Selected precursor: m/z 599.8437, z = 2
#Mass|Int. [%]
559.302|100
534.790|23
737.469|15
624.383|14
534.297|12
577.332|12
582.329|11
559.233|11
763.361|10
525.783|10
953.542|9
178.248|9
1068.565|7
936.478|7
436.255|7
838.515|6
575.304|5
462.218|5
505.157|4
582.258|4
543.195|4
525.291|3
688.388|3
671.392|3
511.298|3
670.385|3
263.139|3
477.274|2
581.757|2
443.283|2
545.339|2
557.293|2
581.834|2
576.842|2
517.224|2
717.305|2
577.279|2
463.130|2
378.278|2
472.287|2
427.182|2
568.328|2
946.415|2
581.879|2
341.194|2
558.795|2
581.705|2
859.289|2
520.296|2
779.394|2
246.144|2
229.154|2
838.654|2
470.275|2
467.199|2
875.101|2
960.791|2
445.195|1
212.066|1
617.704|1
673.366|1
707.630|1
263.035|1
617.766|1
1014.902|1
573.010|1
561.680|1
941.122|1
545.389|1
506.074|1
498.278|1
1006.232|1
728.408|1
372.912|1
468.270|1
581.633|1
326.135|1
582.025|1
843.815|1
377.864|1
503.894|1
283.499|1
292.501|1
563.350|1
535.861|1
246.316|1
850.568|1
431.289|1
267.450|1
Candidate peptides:
* SPRGIILTDNL, 0.99
Formula: C52H91N15O17; Calculated monoisotopic mass: 1197.6717 Da; Share of listed intensity explained: 24%; Bond coverage: 7 of 10
Fragment ions:
- 246.14: y2+
- 341.19: b3+
- 445.20: y4-NH3+
- 462.22: y4+
- 468.27: b9-H2O++
- 477.27: b9++
- 511.30: b5+
- 525.29: b10-H2O++
- 525.78: b10-NH3++
- 534.30: b10++
- 557.29: y5-H2O+
- 575.30: y5+
- 624.38: b6+
- 688.39: y6+
- 737.47: b7+
- 838.52: b8+
- 953.54: b9+

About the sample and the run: Sample source (organism): Homo sapiens. Recorded for this sample: material: CD34-enriched hematopoietic progenitor cells from mobilized blood; clinical group: benign (no hematological malignancy); extract: HLA class I peptides (W6/32 immunoaffinity); method: nano-LC-MS/MS, Orbitrap Fusion Lumos, CID, positive. Digestion protocol: none (no protease). Fragmentation technique: CID.